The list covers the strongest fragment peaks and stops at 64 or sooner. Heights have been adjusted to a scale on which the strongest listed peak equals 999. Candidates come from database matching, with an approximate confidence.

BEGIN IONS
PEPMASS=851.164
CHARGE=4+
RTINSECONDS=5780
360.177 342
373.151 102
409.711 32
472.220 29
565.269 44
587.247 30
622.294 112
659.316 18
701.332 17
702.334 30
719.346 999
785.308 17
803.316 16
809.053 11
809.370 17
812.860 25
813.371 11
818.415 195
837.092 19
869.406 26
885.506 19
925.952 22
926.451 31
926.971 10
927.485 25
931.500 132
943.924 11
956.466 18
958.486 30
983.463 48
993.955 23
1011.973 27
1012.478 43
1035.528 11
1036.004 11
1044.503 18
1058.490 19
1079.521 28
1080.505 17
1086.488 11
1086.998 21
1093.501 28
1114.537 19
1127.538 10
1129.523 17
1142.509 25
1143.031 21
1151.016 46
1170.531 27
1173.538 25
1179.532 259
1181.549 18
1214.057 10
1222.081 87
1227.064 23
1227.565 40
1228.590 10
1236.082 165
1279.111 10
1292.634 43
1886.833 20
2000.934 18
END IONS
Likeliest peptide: ADWVDSEKLEGEGAHLLDGYN(+0.98)GIIVPGGFGER
Probability: 0.98
Lower-ranked matches: nothing close
Calculated mass: 3400.6212 Da; Matched intensity: 82%; Bonds covered: 19 of 31; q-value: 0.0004; From protein: CTP synthase (pyrG, A1B8D4); Protein positions: 325-356; Order not shown by the fragments: A1-W3, S6-E7, K8-L9, G11-H15, G28-R32
Ions assigned: 565.269 = y5; 622.294 = y6; 719.346 = y7; 360.177 = y7^2; 818.415 = y8; 409.711 = y8^2; 931.500 = y9; 373.151 = b3; 472.220 = b4; 587.247 = b5; 803.316 = b7; 1044.503 = b9; 1173.538 = b10; 812.860 = b15^2; 869.406 = b16^2; 925.952 = b17^2; 983.463 = b18^2; 1011.973 = b19^2; 1093.501 = b20^2; 1151.016 = b21^2; 1179.532 = b22^2; 1236.082 = b23^2; 701.332 = y7-H2O; 785.308 = b7-H2O; 1142.509 = b21-NH3^2; 1170.531 = b22-H2O^2; 1227.064 = b23-H2O^2; 1227.565 = b23-NH3^2; 926.451 = b17^2 13C; 1012.478 = b19^2 13C

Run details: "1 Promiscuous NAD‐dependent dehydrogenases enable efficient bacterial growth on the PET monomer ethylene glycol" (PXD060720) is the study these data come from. The sample was taken from Paracoccus denitrificans SD1. Conditions of this sample: material: cells. Enzyme used for proteolysis: trypsin. Instrument = Orbitrap Exploris 480; fragmentation = HCD.